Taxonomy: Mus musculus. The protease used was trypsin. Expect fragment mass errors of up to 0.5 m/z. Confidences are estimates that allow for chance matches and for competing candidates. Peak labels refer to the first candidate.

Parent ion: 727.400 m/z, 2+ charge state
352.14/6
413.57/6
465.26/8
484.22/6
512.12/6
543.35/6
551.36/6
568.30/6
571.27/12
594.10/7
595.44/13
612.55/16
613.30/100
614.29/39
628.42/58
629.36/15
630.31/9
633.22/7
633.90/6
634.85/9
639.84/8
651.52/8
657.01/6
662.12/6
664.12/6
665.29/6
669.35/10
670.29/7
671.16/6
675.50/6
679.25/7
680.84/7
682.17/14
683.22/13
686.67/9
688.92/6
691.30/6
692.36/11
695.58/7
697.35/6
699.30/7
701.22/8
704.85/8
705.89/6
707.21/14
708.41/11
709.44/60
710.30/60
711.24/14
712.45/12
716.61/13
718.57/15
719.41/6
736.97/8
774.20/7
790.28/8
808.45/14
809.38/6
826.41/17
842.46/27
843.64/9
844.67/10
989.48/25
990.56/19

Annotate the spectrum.
571.27 (y5) | 628.42 (y6 +G) | 842.46 (y8 +IT) | 989.48 (y9 +F) | 352.14 (b3 +TSY) | 465.26 (b4 +L) | 826.41 (b7 +FIT) | 707.21 (b6-H2O) | 808.45 (b7-H2O) | 718.57 (parent-H2O++) | 629.36 (y6 M+1) | 809.38 (b7-H2O M+1) | 843.64 (y8 M+1) | 990.56 (y9 M+1)

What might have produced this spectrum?
TSYLFITGPEVVK
Assignment confidence: firm

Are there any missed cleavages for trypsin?
Missed sites: 0.

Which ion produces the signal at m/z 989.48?
m/z: 989.48 | Ion: y9 | Description: the last 9 residues (FITGPEVVK), charge 1+